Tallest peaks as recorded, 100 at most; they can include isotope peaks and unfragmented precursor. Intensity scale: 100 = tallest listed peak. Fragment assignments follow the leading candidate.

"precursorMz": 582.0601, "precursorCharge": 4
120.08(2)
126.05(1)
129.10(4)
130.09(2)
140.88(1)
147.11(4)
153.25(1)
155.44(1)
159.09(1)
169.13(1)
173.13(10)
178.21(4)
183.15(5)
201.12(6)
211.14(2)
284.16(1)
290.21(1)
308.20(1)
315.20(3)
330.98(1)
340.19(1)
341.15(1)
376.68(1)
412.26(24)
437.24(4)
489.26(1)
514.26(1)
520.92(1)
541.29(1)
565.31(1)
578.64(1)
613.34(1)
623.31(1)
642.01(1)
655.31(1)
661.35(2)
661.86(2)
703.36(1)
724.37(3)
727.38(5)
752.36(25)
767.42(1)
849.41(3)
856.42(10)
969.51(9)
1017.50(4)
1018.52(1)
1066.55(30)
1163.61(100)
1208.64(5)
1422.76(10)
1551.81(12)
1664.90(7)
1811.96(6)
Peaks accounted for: 147.11 (y1); 489.26 (y4); 1208.64 (y10); 661.35 (y11²⁺); 1422.76 (y12); 1551.81 (y13); 1664.90 (y14); 1811.96 (y15); 201.12 (b2); 514.26 (b5); 129.10 (y1-H2O); 130.09 (y1-NH3); 767.42 (y13-H2O²⁺); 1018.52 (y17-H2O²⁺); 173.13 (a2); 120.08 (imm. F)
Assignment: SLANQFIETISERPHLLNDK
Confidence: good, 90%
Modifications: none
Formula: C102H165N29O33
Calculated monoisotopic mass: 2324.2125 Da
Matched intensity: 22%
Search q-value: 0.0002
Neutral mass: 2324.211 Da

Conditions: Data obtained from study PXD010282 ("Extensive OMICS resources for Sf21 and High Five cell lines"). Species listed for the study: Spodoptera frugiperda and Trichoplusia ni. The peptides come from proteins digested with trypsin. Charge deconvolution was applied to those fragments whose charge was readable.